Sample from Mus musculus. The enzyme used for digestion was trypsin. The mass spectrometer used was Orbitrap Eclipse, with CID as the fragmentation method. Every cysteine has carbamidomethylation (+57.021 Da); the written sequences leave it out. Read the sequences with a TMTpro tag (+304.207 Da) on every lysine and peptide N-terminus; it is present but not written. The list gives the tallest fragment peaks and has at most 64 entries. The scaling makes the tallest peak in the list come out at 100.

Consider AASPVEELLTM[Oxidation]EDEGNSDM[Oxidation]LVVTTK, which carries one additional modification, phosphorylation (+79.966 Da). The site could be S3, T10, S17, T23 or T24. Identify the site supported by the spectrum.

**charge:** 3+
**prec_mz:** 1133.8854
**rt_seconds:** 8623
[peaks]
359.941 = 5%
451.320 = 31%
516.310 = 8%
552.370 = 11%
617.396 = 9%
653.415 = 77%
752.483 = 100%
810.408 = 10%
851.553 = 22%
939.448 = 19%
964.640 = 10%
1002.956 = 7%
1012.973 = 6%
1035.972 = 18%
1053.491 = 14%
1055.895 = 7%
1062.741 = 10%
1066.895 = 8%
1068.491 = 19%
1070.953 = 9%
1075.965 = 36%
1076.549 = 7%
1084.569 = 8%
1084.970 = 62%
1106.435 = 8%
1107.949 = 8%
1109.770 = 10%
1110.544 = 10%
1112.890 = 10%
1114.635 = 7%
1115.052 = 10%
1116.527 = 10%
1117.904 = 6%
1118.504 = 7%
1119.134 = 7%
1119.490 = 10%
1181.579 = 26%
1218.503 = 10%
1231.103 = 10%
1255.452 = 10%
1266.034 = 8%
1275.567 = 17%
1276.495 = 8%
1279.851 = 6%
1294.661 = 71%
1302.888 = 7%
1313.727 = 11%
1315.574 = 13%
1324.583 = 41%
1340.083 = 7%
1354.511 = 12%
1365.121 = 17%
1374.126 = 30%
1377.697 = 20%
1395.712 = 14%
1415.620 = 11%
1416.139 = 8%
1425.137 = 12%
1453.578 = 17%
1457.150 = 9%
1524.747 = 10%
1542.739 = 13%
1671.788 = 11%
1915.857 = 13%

The location is S3: AAS[Phospho]PVEELLTM[Oxidation]EDEGNSDM[Oxidation]LVVTTK. Judged by b6 at 939.448, b8 at 1181.579 and b9 at 1294.661, the fit is to S3 and not to T10. The ion evidence from b6 at 939.448, b8 at 1181.579 and b9 at 1294.661 matches a modified S3 and not a modification on S17. Ion evidence (y3 at 653.415, y4 at 752.483 and b9 at 1294.661) fits S3, not T23.

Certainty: very strong
Fragment assignments: y1 (451.32), b3-H3PO4 (516.31), y2 (552.37), y3 (653.42), y4 (752.48), b5 (810.41), y5 (851.55), b6 (939.45), y6 (964.64), y16²⁺ (1053.49), b7 (1068.49), b8 (1181.58), y19²⁺ (1231.10), b9 (1294.66), y9 (1313.73), b10-H2O (1377.70), b10 (1395.71), b11-H2O (1524.75), b11 (1542.74), b12 (1671.79), b14 (1915.86)